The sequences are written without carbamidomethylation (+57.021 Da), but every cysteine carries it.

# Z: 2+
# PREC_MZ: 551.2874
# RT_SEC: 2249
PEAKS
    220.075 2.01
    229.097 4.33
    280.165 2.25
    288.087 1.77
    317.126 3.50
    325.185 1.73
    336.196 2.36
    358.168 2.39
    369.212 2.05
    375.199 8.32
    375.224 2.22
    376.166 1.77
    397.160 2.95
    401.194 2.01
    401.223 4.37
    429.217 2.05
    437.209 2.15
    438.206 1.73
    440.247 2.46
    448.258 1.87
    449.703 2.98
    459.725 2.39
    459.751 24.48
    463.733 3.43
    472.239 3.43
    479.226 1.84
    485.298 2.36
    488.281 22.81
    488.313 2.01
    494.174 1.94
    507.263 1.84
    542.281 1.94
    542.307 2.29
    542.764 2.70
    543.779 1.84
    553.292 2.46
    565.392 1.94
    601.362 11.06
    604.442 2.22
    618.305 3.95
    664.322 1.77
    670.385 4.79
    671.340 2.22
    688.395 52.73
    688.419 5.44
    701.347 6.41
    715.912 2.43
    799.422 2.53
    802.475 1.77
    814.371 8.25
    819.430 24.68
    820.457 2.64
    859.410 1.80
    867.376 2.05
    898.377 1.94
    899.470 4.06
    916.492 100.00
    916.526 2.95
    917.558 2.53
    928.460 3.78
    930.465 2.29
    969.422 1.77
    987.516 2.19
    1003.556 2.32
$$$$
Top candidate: ANPMSLLAER (high, 99%)
Calculated mass: 1100.5648 Da; Intensity explained: 62%; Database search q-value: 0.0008; From protein: Fructose-1,6-bisphosphatase class 1 (fbp, Q9A8G9); Taxon: Caulobacter vibrioides; Neutral mass: 1100.560 Da; Termini: one end was not made by the enzyme; Order not fixed by the main ion series: A1-N2, A8-R10
Fragment ions: {"y6-NH3++": 336.196, "y3-NH3": 358.168, "y3": 375.199, "b4-NH3": 397.160, "y7-H2O++": 401.223, "internal-PMSL": 429.217, "y4": 488.281, "y9-NH3++": 507.263, "precursor-H2O++": 542.281, "y5": 601.362, "y6-H2O": 670.385, "y6": 688.395, "y7": 819.430, "y8-NH3": 899.470, "y8": 916.492}

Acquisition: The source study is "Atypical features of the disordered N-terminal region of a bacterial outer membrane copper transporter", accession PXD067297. Sample: Caulobacter vibrioides NA1000. The sample was digested using trypsin. Acquisition instrument: timsTOF Pro.